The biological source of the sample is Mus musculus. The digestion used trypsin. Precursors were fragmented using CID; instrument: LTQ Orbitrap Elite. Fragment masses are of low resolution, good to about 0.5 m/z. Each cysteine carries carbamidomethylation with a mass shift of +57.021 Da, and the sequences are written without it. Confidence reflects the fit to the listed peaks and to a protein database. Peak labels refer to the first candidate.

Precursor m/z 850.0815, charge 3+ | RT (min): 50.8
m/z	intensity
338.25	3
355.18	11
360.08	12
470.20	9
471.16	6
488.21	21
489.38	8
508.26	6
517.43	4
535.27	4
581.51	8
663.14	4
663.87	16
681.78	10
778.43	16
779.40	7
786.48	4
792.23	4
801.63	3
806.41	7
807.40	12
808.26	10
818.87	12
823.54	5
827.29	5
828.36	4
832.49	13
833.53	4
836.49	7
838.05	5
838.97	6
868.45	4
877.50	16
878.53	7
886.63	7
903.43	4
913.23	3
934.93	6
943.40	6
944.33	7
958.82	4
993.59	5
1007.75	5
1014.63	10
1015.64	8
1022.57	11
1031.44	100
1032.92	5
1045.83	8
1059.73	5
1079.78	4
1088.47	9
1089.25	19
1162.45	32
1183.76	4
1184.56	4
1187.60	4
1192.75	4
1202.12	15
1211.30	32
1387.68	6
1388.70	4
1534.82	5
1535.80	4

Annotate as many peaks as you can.
535.27 [y5], 778.43 [y7 +DK], 877.50 [y8 +V], 1014.63 [y9 +H], 581.51 [y10++ +F], 1031.44 [y18++], 1088.47 [y19++ +D], 1162.45 [y20++ +F], 807.40 [y21+++ +P], 488.21 [b4], 1187.60 [b10], 1387.68 [b12 +AE], 1534.82 [b13 +F], 836.49 [b14++ +H], 943.40 [b16++ +VD], 355.18 [b3-H2O], 470.20 [b4-H2O], 681.78 [y12++ or y18-H2O+++], 489.38 [b4 isotope], 779.40 [y7 isotope], 878.53 [y8 isotope], 1015.64 [y9 isotope], 1388.70 [b12 isotope], 1535.80 [b13 isotope]

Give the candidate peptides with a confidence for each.
KPFDPENTEEAEFHVDKSTTVK, firm